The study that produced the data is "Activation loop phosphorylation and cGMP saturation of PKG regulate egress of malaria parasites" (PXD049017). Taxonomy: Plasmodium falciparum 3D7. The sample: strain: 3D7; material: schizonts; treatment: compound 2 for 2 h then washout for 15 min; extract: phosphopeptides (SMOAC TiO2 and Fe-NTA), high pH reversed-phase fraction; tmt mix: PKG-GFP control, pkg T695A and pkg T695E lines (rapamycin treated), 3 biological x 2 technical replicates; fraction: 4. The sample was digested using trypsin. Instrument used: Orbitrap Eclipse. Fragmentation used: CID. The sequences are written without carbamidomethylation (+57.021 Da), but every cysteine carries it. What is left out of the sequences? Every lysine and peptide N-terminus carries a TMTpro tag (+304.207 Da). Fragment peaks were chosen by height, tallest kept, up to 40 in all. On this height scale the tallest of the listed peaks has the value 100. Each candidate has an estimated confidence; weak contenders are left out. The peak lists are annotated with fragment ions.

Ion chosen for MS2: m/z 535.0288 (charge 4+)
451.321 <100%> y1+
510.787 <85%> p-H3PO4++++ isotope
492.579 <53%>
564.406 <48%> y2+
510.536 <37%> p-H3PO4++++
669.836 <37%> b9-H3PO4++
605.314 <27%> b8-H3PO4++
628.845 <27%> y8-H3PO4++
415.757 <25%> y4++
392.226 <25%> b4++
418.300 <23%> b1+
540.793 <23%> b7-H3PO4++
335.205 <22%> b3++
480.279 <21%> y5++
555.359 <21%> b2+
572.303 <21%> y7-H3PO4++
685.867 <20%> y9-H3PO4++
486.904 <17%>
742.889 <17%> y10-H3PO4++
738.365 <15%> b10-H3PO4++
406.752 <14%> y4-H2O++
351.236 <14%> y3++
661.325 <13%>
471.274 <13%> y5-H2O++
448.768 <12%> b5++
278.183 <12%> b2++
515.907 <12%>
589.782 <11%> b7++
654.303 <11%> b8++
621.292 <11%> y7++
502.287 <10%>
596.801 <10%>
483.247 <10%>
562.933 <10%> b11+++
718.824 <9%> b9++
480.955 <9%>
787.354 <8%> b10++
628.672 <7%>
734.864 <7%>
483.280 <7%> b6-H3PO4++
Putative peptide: IHNNIS(ph)DEEHIK, 99%
Mods: phosphorylation on S6
Theoretical neutral mass: 2136.0862 Da
Backbone bonds with an ion: 10 of 11
Protein's organism: Plasmodium falciparum
Observed mass: 2136.086 Da
Residues the ladder does not order: S6-D7